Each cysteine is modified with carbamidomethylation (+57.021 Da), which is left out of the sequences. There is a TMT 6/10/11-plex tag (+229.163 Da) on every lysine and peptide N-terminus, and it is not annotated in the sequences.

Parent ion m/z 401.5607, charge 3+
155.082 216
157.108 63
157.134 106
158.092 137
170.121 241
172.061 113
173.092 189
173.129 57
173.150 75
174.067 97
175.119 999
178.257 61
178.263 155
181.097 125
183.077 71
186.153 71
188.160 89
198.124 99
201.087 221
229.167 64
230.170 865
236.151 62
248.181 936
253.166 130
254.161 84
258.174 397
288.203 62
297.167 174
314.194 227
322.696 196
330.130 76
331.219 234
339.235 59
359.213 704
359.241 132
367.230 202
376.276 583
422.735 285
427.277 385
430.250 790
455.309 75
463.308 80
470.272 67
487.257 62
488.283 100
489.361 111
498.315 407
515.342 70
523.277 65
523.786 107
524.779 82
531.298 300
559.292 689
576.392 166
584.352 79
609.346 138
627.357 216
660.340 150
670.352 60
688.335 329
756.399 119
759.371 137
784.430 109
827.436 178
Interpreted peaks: {"y1-H2O": 157.11, "y1-NH3": 158.09, "AE-CO internal": 173.09, "y1": 175.12, "AE-H2O internal": 183.08, "AE internal": 201.09, "whole tag": 230.17, "y4^2": 258.17, "y2-NH3": 314.19, "y5^2": 322.70, "AEE internal": 330.13, "y2": 331.22, "b1": 359.21, "y7^2": 422.74, "y3-NH3": 427.28, "b2": 430.25, "EALR internal": 470.27, "y4-NH3": 498.32, "y4": 515.34, "a3": 531.30, "b3": 559.29, "y5-NH3": 627.36, "a4": 660.34, "b4": 688.34, "y6-NH3": 756.40, "b5": 759.37, "y7-NH3": 827.44}
Putative IDs:
1. EAEEALRR - almost certain, 99%
Modifications: only the fixed ones
Molecular formula: C47[13C]4H88N15[15N]O17
Theoretical neutral mass: 1201.6618 Da
Precursor error: -1.3 ppm
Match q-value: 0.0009
Measured neutral mass: 1201.660 Da

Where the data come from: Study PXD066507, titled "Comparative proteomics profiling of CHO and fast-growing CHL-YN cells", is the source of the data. Species of origin: Cricetulus griseus. Recorded for this sample: tmt channels: CHO-K1-IgG cells, CHL-YN-IgG cells, lung tissue (triplicates); fraction: 23. Protease for the digest: trypsin. Precursors were fragmented using HCD; instrument: Orbitrap Fusion Lumos.